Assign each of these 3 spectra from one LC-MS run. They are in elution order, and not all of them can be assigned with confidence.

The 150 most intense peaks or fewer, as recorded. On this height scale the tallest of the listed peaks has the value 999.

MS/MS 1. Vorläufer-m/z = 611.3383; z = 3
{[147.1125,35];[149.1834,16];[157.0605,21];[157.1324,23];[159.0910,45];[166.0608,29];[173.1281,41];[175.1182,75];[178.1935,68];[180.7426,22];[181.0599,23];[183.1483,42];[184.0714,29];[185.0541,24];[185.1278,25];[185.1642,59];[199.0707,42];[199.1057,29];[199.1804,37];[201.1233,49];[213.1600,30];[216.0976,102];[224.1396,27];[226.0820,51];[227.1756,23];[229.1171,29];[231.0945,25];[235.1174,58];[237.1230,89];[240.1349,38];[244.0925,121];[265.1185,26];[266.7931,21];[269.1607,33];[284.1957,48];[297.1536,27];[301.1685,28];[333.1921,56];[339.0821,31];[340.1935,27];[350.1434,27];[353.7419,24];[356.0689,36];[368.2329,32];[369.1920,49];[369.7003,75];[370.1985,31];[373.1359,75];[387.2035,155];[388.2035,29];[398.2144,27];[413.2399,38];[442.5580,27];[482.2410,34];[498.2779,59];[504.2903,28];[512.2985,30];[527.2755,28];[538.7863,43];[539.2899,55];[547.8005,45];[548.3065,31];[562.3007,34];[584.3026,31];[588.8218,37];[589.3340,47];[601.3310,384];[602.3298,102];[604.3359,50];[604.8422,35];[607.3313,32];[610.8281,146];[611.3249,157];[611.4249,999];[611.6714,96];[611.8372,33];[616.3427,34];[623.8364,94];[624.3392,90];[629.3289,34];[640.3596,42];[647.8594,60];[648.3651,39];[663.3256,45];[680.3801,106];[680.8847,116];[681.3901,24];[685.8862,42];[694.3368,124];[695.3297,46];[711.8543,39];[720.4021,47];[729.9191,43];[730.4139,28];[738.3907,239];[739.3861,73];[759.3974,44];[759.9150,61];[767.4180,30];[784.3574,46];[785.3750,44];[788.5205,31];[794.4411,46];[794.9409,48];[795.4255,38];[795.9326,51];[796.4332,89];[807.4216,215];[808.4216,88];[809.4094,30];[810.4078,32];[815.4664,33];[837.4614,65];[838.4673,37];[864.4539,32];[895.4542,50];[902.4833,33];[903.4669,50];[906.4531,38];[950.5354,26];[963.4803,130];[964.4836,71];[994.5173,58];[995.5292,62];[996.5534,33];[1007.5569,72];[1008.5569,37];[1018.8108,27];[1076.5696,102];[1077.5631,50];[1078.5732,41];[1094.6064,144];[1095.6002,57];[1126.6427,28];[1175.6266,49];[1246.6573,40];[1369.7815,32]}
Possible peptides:
#1 AGLGS[Dehydrated]GLSLSGLVHPELSR, probability 80%
Neutral mass: 1830.993 Da
Marked peaks: y(1) +R 175.1182, y(5) 601.3310, y(5)^2 301.1685, y(6) +H 738.3907, y(6)^2 369.7003, y(7) +V 837.4614, y(8) +L 950.5354, y(9) +G 1007.5569, y(9)^2 504.2903, y(10)^2 +S 547.8005, y(11)^2 +L 604.3359, y(12)^2 +S 647.8594, y(15)^2 +S[Dehydrated]GL 767.4180, y(16)^2 +G 795.9326, b(13) 1094.6064, b(14)^2 +H 616.3427, y(5)-17 584.3026, y(10)-18 1076.5696, y(10)-18^2 538.7863, y(10)-17^2 539.2899, b(3)-18 224.1396, b(8)-18 607.3313, b(9)-18 720.4021, b(10)-18 807.4216, b(11)-18 864.4539, internal GS[Dehydrated]G-18 166.0608, internal GS[Dehydrated]G 184.0714, internal LGS[Dehydrated] 240.1349, internal GLGS[Dehydrated] 297.1536, y(6)^2 iso1 370.1985, y(10)^2 iso1 548.3065, y(5) iso1 602.3298, y(11)^2 iso1 604.8422, y(12)^2 iso1 648.3651, y(16)^2 iso1 796.4332, b(10)-18 iso1 808.4216, y(7) iso1 838.4673, y(9) iso1 1008.5569, b(13) iso1 1095.6002

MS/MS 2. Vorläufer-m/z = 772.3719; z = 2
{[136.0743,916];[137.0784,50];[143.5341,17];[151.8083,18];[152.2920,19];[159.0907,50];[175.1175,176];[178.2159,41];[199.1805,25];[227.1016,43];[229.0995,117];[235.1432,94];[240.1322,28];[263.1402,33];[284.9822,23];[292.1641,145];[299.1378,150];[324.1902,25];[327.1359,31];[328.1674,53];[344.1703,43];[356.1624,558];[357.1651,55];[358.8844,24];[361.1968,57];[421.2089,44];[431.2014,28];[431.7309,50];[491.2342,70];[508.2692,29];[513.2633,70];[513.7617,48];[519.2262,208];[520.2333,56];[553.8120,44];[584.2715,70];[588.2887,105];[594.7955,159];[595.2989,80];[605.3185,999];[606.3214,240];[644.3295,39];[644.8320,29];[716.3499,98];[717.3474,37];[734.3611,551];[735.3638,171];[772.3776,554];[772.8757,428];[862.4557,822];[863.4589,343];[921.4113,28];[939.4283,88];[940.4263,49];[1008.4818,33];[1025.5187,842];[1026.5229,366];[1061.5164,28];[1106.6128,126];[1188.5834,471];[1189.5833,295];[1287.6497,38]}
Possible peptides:
#1 C[Pyro-carbamidomethyl]IVYYKEPFWR, probability 75%
Neutral mass: 1542.729 Da
Marked peaks: y(1) +R 175.1175, y(2) +W 361.1968, y(3) +F 508.2692, y(4) +P 605.3185, y(5) +E 734.3611, y(6) +K 862.4557, y(6)^2 431.7309, y(7) +Y 1025.5187, y(7)^2 513.2633, y(8) +Y 1188.5834, y(8)^2 594.7955, y(9) +V 1287.6497, y(9)^2 644.3295, b(3) +C[Pyro-carbamidomethyl]IV 356.1624, b(4) +Y 519.2262, b(7) +YKE 939.4283, y(2)-17 344.1703, y(3)-17 491.2342, y(4)-17 588.2887, y(5)-18 716.3499, b(7)-18 921.4113, a(2) 229.0995, a(3) 328.1674, precursor^2 772.3776, internal EP 227.1016, internal VY-28 235.1432, internal VY 263.1402, internal YK 292.1641, internal YY-28 299.1378, internal YY 327.1359, internal YKE 421.2089, internal YYKE 584.2715, Imm-Y 136.0743, Imm-W 159.0907, Imm-Y iso1 137.0784, b(3) iso1 357.1651, y(7)^2 iso1 513.7617, b(4) iso1 520.2333, y(8)^2 iso1 595.2989, y(4) iso1 606.3214, y(9)^2 iso1 644.8320, y(5)-18 iso1 717.3474, y(5) iso1 735.3638, precursor^2 iso1 772.8757, y(6) iso1 863.4589, b(7) iso1 940.4263, y(7) iso1 1026.5229, y(8) iso1 1189.5833

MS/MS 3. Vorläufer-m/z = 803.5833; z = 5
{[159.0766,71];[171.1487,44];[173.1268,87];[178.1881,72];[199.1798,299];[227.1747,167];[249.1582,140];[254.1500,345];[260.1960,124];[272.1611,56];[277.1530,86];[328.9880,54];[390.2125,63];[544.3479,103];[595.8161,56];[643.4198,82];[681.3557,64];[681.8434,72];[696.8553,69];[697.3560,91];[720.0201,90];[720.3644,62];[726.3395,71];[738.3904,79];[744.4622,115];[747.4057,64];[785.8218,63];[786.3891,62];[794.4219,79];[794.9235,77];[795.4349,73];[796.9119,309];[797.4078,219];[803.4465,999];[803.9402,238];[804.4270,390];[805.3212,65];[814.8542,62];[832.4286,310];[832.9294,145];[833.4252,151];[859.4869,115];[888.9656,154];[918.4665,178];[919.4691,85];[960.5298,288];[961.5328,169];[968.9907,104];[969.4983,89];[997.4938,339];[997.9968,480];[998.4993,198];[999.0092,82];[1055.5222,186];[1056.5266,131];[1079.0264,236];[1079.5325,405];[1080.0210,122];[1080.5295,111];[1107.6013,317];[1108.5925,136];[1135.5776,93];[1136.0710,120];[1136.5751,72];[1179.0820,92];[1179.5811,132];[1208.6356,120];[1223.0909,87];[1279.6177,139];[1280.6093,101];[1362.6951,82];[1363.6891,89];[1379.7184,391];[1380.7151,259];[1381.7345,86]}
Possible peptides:
#1 ASLYLSTHNGNM[Oxidation]YTSSLYGC[Carbamidomethyl]LASLLSHHSAQELAGSR picked at isotope +1, probability 85%
Mods: oxidation on M12 and carbamidomethylation on C20; Chemical formula: C171H266N50O58S2; Bonds covered: 15 of 36; Neutral mass: 4012.880 Da (M+1 peak); Order not fixed by the main ion series: A1-S2, Y4-S15, S23-L24, S26-H27, S29-L33, A34-R37
Marked peaks: y(4) 390.2125, y(9) 918.4665, y(10) +H 1055.5222, y(12) +SH 1279.6177, y(13)^2 +L 696.8553, y(15)^2 +SL 796.9119, y(16)^2 +A 832.4286, y(17)^2 +L 888.9656, y(18)^2 +C[Carbamidomethyl] 968.9907, y(19)^2 +G 997.4938, y(20)^2 +Y 1079.0264, y(21)^2 +L 1135.5776, y(22)^2 +S 1179.0820, y(22)^3 786.3891, b(2) +AS 159.0766, b(3) +L 272.1611, b(3)-18 254.1500, y(13)^2 iso1 697.3560, y(15)^2 iso1 797.4078, y(16)^2 iso1 832.9294, y(16)^2 iso2 833.4252, y(9) iso1 919.4691, y(18)^2 iso1 969.4983, y(19)^2 iso1 997.9968, y(19)^2 iso2 998.4993, y(19)^2 iso3 999.0092, y(10) iso1 1056.5266, y(20)^2 iso1 1079.5325, y(21)^2 iso1 1136.0710, y(21)^2 iso2 1136.5751, y(22)^2 iso1 1179.5811

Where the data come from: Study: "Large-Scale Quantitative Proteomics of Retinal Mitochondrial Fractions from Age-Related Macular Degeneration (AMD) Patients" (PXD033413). Species: Homo sapiens. Experimental condition: material: retinal pigment epithelium, organelle-enriched fraction; clinical group: no AMD (Minnesota Grading System stage 1). Digestion: trypsin. The peptides were measured on Orbitrap Fusion Lumos.